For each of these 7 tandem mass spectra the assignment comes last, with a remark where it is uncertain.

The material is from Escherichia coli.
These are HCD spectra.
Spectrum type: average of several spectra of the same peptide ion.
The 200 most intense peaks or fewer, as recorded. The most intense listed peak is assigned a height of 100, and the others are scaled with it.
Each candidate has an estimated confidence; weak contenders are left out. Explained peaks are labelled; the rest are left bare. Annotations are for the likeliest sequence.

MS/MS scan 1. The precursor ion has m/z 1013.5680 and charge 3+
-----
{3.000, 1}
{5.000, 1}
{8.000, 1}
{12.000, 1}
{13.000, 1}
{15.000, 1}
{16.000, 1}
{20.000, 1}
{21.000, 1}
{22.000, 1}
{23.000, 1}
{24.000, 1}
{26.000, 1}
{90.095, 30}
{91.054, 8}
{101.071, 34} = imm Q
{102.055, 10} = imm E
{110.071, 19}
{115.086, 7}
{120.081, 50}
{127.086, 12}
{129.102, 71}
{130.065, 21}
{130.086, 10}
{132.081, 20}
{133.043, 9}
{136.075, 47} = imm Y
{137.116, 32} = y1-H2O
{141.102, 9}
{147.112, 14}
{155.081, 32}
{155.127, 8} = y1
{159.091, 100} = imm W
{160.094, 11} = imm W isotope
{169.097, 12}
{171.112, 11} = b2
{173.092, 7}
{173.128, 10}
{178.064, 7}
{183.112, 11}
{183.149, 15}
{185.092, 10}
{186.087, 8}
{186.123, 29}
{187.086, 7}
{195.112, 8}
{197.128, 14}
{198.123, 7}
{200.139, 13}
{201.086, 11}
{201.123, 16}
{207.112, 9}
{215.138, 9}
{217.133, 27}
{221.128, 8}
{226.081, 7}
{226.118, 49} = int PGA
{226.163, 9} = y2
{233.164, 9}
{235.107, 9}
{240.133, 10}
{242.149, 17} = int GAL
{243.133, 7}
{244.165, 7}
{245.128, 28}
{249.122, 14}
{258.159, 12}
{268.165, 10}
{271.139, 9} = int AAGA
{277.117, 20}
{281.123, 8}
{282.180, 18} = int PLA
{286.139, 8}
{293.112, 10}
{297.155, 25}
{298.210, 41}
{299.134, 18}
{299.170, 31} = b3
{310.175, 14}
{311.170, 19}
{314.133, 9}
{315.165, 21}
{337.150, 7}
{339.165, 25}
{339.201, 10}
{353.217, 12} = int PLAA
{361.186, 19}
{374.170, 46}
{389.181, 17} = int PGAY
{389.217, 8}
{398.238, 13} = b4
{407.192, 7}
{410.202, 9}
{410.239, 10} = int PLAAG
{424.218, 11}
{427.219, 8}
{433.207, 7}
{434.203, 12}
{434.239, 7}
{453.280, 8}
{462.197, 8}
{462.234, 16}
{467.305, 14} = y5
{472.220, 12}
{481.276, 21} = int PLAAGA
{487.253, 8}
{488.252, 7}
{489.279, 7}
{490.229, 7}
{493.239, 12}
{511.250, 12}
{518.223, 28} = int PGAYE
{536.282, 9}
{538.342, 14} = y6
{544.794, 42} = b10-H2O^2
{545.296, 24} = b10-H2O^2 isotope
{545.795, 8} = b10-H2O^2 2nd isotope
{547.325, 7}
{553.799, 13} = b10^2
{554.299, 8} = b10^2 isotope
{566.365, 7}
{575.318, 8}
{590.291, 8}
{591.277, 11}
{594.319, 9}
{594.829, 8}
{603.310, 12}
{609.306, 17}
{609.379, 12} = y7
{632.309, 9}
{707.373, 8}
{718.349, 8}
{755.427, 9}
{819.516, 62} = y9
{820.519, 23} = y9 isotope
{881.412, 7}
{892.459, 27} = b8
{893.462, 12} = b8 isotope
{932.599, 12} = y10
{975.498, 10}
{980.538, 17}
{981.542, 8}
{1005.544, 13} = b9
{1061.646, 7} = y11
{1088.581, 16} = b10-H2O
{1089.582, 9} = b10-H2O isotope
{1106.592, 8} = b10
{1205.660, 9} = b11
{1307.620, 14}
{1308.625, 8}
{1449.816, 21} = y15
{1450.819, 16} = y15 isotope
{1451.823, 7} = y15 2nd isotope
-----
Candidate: IGQVK[Label:13C(6)15N(2)]DENITVVWVPGAYELPLAAGALAK[Label:13C(6)15N(2)]
Match confidence: 0.99
Elemental formula: C128[13C]12H224N30[15N]4O40; From protein: 6,7-dimethyl-8-ribityllumazine synthase (ribE, P61714); Residues: 41-69; Residues whose order the peaks leave open: I1-G2, K5-N8, V12-V14, P15-Y18, P21-L22, G25-L27

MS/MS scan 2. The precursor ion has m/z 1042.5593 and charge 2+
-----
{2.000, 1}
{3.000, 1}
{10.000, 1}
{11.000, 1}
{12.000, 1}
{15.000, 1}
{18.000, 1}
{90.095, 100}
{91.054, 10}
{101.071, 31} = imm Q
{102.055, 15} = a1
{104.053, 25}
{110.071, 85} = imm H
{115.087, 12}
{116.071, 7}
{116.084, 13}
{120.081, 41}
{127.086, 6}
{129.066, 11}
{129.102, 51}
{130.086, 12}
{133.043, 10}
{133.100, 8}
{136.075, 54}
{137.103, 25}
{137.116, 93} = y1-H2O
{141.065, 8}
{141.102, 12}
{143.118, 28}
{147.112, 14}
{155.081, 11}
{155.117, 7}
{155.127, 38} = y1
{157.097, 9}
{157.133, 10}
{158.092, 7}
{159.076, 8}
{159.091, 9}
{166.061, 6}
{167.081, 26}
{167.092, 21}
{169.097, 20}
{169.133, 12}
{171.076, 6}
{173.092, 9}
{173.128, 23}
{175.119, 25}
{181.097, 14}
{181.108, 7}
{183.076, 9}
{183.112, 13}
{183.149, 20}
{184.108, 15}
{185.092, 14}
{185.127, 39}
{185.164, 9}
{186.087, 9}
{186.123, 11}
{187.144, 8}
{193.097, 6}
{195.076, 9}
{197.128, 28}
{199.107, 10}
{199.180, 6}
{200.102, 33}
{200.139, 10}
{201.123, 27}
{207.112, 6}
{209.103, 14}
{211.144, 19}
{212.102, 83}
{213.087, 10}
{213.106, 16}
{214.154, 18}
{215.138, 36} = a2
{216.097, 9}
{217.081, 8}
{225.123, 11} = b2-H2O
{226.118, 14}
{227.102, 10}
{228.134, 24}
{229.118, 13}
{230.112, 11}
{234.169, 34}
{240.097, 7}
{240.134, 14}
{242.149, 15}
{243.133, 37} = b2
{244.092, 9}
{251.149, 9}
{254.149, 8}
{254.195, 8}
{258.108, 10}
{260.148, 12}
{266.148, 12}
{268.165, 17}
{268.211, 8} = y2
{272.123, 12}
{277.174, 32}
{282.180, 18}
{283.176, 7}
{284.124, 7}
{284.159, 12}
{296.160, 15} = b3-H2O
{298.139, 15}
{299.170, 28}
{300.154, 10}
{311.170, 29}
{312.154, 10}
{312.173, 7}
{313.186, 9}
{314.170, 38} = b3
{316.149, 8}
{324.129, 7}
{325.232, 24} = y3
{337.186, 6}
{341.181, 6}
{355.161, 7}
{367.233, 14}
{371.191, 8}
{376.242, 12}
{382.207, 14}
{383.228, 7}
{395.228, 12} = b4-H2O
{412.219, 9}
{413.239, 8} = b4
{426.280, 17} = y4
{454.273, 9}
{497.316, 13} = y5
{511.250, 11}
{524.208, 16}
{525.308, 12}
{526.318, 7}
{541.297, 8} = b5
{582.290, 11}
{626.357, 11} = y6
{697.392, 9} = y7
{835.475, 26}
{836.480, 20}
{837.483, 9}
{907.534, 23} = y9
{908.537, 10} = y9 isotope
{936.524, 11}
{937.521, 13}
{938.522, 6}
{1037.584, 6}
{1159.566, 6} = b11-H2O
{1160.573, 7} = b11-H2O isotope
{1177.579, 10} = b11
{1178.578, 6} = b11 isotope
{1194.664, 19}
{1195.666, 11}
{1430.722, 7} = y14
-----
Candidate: ELAVQIHADAEPLAEATGLK[Label:13C(6)15N(2)]
Match confidence: 0.90
Elemental formula: C85[13C]6H150N22[15N]2O31; From protein: ATP-dependent RNA helicase RhlB (rhlB, P0A8J8); Residues: 95-114; Residues whose order the peaks leave open: E1-L2, H7-E11, P12-L13

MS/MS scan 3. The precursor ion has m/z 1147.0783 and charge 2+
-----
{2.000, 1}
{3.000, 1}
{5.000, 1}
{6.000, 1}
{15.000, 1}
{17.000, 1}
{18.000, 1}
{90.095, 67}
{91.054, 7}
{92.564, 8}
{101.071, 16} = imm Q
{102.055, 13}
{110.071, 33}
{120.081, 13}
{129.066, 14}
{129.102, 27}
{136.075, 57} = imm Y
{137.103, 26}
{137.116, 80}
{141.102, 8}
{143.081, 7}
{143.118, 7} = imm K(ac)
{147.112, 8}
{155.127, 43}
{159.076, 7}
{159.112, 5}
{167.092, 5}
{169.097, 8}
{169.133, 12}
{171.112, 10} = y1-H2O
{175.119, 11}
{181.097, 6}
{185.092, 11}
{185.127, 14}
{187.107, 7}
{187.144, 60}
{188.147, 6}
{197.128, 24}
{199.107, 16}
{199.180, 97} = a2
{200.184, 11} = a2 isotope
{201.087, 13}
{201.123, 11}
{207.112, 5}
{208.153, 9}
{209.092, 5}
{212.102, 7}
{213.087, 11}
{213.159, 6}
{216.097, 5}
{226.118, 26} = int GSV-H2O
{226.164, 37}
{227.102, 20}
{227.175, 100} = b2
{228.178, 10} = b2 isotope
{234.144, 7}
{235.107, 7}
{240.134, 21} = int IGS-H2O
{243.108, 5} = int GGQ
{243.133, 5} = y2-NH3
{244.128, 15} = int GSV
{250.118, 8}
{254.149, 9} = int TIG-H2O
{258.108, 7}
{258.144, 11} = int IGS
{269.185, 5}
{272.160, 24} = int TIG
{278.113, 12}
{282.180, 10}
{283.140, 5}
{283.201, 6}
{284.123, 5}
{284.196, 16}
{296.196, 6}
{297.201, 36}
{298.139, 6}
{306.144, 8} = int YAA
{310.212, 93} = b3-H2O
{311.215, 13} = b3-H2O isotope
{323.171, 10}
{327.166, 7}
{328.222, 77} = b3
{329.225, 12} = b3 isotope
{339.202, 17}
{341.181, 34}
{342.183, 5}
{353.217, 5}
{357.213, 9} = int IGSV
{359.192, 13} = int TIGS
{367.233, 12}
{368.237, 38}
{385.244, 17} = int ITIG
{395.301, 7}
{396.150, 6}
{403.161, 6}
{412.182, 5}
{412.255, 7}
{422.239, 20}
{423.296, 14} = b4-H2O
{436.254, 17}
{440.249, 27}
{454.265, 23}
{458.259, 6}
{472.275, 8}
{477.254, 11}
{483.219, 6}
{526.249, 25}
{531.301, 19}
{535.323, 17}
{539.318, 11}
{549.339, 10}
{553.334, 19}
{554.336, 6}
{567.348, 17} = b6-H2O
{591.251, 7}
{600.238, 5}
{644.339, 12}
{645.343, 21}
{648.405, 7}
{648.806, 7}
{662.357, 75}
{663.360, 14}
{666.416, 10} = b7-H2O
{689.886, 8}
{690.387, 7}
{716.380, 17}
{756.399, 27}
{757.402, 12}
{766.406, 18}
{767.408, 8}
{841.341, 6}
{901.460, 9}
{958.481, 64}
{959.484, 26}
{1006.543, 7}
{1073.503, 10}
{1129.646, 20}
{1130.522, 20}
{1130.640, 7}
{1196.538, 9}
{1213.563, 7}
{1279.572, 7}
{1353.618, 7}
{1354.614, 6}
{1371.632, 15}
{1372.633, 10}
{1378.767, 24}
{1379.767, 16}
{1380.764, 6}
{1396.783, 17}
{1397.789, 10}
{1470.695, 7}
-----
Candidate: IITIGSVVGT[Acetyl]M[Oxidation]GNGGQANYAAAK[Acetyl]
Match confidence: 0.60

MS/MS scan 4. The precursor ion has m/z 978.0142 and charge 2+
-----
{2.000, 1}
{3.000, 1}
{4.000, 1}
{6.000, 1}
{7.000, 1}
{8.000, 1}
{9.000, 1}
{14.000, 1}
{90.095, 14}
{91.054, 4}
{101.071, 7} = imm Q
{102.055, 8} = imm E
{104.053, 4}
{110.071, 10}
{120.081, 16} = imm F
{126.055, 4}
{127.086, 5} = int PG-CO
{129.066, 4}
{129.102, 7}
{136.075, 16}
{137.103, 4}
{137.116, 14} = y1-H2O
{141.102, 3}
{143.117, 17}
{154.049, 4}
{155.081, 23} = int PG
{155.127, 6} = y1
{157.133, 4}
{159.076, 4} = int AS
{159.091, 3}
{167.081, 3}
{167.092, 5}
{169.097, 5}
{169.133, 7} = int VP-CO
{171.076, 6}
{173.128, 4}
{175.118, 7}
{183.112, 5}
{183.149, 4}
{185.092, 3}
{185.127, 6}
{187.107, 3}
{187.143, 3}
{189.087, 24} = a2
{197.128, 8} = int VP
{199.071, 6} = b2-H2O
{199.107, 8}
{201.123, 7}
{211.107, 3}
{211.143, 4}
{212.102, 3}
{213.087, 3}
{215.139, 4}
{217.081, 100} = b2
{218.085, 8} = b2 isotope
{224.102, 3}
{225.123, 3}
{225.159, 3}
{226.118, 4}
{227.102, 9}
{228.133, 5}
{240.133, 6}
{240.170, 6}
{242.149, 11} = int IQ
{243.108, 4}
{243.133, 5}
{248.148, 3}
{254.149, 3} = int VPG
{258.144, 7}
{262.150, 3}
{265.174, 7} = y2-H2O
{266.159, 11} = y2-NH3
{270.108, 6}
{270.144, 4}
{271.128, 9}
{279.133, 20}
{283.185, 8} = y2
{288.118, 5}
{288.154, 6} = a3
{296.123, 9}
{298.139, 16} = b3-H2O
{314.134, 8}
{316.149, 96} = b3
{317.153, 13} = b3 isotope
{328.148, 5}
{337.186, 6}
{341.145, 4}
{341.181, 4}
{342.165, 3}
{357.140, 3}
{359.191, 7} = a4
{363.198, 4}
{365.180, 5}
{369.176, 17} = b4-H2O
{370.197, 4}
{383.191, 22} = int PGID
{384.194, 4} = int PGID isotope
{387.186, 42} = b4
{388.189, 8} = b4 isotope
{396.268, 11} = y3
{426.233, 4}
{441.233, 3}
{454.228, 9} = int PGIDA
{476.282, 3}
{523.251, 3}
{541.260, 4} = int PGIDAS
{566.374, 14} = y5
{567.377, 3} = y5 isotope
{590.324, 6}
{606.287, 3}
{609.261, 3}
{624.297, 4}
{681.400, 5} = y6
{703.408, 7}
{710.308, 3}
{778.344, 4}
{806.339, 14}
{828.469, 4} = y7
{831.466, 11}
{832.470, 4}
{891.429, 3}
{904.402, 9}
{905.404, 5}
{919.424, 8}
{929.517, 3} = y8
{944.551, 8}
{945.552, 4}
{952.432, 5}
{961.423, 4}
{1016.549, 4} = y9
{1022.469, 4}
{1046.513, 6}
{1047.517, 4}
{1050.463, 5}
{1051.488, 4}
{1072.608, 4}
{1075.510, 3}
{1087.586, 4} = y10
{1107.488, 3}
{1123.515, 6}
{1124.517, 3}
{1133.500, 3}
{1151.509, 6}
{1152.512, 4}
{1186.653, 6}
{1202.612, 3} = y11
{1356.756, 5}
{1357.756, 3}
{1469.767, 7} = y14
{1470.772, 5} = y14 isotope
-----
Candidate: SEVAVPGIDASTFDGIIQK[Label:13C(6)15N(2)]
Match confidence: 0.99
Elemental formula: C80[13C]6H139N19[15N]2O30; From protein: Peroxiredoxin OsmC (osmC, P0C0L2); Residues: 102-120; Residues whose order the peaks leave open: S1-E2, P6-I8, G15-I16

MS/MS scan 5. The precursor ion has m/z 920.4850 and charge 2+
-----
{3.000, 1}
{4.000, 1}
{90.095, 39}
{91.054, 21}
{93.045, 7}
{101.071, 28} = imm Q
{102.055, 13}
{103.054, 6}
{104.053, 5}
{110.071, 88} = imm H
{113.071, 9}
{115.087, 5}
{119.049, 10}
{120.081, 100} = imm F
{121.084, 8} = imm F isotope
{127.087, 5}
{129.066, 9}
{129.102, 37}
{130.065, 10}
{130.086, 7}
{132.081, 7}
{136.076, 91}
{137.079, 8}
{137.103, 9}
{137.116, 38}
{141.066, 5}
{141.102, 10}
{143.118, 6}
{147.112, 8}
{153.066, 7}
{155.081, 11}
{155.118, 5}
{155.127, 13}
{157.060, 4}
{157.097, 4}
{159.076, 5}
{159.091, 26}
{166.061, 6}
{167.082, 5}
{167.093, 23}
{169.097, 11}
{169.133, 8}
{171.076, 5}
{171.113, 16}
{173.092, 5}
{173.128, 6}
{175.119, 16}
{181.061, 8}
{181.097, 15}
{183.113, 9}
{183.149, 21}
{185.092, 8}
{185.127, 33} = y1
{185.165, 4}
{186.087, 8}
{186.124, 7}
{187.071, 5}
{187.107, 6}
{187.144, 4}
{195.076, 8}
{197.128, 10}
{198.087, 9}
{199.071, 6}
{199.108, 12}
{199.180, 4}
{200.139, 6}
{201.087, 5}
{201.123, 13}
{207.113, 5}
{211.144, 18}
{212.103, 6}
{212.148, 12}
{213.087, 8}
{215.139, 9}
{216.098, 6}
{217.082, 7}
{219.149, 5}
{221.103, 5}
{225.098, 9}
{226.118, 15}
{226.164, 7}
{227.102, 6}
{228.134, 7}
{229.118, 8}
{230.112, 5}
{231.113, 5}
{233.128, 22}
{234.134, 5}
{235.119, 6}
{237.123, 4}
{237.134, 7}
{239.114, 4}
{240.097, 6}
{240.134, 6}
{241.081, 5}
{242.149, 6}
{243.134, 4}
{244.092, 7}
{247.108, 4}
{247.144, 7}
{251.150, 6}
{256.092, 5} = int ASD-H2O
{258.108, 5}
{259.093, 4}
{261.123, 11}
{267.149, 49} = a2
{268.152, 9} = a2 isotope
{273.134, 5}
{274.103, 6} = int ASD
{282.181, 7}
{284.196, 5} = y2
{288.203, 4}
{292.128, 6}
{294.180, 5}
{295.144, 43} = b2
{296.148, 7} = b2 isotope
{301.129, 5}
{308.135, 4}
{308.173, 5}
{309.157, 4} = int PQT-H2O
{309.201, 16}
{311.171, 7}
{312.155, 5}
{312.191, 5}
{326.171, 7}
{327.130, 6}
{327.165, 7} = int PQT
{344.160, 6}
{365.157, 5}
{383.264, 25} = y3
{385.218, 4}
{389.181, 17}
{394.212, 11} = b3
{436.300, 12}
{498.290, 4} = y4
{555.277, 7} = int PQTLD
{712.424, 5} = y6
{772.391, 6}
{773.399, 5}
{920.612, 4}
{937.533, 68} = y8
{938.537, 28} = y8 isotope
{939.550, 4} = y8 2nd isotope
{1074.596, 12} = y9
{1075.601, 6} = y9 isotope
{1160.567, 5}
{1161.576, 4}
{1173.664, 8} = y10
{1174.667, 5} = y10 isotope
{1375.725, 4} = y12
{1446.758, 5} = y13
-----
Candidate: FFVASDVHPQTLDVVR[Label:13C(6)15N(4)]
Match confidence: 0.90
Elemental formula: C78[13C]6H128N18[15N]4O24; From protein: Glycine dehydrogenase (decarboxylating) (gcvP, P33195); Residues: 173-188; Residues whose order the peaks leave open: S5-D6, P9-Q10, T11-L12

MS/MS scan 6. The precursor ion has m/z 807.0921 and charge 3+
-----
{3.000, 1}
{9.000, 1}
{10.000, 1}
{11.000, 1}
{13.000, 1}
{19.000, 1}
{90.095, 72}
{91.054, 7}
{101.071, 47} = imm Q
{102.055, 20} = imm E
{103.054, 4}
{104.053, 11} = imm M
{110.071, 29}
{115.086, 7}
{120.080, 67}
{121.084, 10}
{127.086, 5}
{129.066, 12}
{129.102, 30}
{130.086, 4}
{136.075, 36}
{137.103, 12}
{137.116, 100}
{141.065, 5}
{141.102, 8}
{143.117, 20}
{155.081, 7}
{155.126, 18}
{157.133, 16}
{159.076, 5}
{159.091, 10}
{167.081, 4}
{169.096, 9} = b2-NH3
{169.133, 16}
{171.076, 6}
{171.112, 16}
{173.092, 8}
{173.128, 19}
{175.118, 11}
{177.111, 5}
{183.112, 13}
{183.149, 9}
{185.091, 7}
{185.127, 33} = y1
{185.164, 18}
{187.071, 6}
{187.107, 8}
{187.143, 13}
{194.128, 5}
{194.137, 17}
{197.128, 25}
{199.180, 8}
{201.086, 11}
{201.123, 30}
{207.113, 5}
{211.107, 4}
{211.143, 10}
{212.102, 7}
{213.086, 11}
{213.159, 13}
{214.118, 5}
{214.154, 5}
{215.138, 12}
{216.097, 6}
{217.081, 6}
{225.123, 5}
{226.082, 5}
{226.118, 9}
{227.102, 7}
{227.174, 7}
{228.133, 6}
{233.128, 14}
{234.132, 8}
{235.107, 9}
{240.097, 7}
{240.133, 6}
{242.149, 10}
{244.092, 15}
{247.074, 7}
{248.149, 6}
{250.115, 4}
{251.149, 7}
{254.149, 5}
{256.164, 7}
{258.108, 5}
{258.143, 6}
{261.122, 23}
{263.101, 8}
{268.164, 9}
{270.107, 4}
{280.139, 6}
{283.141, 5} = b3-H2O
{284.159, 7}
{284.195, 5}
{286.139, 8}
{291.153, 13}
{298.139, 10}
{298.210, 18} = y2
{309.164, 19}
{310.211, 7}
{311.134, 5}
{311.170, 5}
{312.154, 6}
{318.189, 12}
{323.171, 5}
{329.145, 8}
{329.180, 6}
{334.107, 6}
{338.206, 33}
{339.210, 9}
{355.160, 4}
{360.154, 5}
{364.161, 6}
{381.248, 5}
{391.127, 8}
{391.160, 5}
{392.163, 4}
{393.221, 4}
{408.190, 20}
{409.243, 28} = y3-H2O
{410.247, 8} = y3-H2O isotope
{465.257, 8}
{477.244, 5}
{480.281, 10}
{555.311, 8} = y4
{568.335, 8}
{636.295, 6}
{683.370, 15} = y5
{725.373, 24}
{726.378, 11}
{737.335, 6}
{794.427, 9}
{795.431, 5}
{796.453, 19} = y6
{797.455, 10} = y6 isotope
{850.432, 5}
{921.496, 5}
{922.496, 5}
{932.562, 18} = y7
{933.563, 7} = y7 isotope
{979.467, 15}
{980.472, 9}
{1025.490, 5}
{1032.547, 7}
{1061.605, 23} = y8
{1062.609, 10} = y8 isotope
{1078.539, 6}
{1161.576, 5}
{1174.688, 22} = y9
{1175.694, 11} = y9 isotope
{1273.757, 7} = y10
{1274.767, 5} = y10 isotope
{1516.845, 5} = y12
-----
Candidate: GKDLGSMDVNEVIEK[Label:13C(6)15N(2)]LQQEIR[Label:13C(6)15N(4)]
Match confidence: 0.90
Elemental formula: C89[13C]12H173N23[15N]6O36S; From protein: Threonine--tRNA ligase (thrS, P0A8M3); Residues: 613-633; Residues whose order the peaks leave open: G1-V9, N10-E11, Q18-E19

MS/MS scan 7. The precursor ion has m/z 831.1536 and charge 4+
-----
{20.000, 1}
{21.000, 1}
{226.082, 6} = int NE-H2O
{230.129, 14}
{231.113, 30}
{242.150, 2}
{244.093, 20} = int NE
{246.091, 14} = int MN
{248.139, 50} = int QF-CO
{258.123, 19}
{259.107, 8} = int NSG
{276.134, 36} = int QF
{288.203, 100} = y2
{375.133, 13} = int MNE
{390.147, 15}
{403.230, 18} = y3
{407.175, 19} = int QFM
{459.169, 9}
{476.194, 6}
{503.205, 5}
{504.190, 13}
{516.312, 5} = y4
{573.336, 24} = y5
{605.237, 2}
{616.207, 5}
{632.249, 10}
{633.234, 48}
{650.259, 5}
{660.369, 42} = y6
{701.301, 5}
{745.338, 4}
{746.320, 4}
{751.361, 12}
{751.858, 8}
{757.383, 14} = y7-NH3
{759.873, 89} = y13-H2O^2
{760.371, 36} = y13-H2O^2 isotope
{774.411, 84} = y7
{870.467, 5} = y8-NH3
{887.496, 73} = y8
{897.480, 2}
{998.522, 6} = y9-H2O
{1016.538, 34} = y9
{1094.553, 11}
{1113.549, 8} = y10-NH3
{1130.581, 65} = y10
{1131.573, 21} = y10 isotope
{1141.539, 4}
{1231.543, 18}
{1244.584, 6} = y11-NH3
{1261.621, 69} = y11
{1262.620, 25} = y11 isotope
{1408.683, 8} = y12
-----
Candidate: ALAAITVNYTPC[Carbamidomethyl]GHC[Carbamidomethyl]RQFMNELNSGLDLR
Match confidence: 0.90
Elemental formula: C141H225N43O44S3; From protein: Cytidine deaminase (cdd, P0ABF6); Residues: 118-146; Residues whose order the peaks leave open: A1-Q17, L28-R29